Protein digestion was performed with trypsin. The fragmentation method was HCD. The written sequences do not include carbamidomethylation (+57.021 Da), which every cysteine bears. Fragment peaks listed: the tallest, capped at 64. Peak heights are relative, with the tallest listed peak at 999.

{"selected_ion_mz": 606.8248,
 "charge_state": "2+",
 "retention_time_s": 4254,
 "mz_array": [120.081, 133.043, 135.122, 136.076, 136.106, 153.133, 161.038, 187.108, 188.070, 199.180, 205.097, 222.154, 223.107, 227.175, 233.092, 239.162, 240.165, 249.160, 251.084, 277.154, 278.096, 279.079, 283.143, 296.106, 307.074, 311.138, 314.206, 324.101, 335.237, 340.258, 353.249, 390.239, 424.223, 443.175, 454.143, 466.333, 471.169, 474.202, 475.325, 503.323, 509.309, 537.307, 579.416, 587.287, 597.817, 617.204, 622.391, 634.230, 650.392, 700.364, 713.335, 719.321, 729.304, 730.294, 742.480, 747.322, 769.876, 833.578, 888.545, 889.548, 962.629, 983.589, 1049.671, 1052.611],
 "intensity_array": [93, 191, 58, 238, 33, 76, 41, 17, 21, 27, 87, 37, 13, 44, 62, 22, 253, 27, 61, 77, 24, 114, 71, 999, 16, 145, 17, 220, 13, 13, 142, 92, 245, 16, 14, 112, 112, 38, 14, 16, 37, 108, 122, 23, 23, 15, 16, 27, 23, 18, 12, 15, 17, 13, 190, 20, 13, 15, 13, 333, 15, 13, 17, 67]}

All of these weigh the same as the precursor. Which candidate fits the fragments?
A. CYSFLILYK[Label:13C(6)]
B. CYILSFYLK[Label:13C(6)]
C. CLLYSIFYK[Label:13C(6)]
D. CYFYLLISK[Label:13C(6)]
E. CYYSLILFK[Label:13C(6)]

Answer: D, CYFYLLISK[Label:13C(6)].

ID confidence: 99%
Identified fragments: 120.081: Imm-F; 133.043: a1; 135.122: y1-H2O; 136.076: Imm-Y; 136.106: y1-NH3; 153.133: y1; 199.180: int(LL-CO); 222.154: y2-H2O; 227.175: int(LL); 240.165: y2; 249.160: int(YL-CO); 277.154: int(YL); 283.143: int(YF-CO); 296.106: a2; 311.138: int(YF); 314.206: int(LIS); 324.101: b2; 335.237: y3-H2O; 340.258: int(LLI); 353.249: y3; 390.239: int(YLL); 424.223: int(FYL); 443.175: a3; 466.333: y4; 471.169: b3; 474.202: int(YFY); 503.323: int(YLLI); 537.307: int(FYLL); 579.416: y5; 587.287: int(YFYL); 597.817: precursor-H2O 2+; 634.230: b4; 719.321: a5; 729.304: b5-H2O; 742.480: y6; 747.322: b5; 889.548: y7; 1052.611: y8